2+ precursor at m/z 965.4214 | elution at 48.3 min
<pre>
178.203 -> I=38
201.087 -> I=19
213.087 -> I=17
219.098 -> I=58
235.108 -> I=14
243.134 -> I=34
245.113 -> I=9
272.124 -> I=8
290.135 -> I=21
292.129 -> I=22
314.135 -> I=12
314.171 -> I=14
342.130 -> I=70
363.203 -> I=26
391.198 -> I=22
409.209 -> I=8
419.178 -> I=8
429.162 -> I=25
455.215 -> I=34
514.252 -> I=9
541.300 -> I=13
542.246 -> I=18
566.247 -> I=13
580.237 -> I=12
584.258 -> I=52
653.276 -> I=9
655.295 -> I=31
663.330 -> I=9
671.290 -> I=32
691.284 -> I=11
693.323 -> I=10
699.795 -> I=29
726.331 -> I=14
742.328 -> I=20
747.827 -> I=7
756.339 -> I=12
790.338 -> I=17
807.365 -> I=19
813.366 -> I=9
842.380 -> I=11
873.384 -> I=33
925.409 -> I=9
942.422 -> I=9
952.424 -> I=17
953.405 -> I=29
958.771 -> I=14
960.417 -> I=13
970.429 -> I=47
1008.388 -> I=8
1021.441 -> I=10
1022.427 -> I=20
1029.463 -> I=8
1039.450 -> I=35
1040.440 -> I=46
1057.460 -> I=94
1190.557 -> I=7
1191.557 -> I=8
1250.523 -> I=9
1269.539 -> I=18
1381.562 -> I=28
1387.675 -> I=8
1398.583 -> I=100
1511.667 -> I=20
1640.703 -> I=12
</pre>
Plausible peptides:
#1 YAGVSTNNYSPDELEAAE (prob. 0.99)
Modifications: none | Monoisotopic mass: 1928.8276 Da | Bond coverage: 12 of 17 | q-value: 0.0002 | Observed mass: 1928.828 Da
Assigned peaks:
  219.098 y2
  290.135 y3
  419.178 y4
  873.384 y8
  960.417 y9
  235.108 b2
  292.129 b3
  391.198 b4
  693.323 b7
  807.365 b8
  970.429 b9
  1057.460 b10
  1269.539 b12
  1398.583 b13
  1511.667 b14
  1640.703 b15
  201.087 y2-18
  272.124 y3-18
  514.252 y5-18
  790.338 b8-17
  952.424 b9-18
  953.405 b9-17
  1039.450 b10-18
  1040.440 b10-17
  1381.562 b13-17
  363.203 a4
  1029.463 a10
  213.087 int. PD
  243.134 int. EL
  314.171 int. LEA
  342.130 int. PDE
  429.162 int. SPDE
  455.215 int. PDEL
  584.258 int. PDELE
  655.295 int. PDELEA

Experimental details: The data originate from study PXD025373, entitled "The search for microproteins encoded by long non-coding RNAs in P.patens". The sample is from Physcomitrium patens. Note that the peptides were measured with no protease digestion. Mass spectrometer: Q Exactive HF. Fragmentation method: HCD.